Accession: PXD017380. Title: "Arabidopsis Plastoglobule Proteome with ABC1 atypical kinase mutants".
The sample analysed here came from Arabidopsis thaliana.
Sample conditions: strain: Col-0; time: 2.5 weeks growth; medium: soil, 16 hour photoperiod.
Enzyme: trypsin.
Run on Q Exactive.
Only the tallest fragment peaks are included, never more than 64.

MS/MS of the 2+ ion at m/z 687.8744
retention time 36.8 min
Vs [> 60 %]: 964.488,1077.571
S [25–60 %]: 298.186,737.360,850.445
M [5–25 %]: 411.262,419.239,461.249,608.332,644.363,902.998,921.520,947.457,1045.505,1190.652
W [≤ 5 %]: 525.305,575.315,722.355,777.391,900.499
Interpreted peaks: 461.249: y4, 737.360: y6, 850.445: y7, 964.488: y8, 1077.571: y9, 1190.652: y10, 644.363: y11(2+), 411.262: b4, 525.305: b5, 947.457: y8-NH3
Putative peptide: SPLLNIEFSQAR (99%)
Modifications: none
Molecular formula: C61H99N17O19
Monoisotopic mass: 1373.7303 Da
Precursor mass error: +2.9 ppm
Matched intensity: 79%
Backbone bonds with an ion: 7 of 11
Order not fixed by the main ion series: E7-F8, S9-R12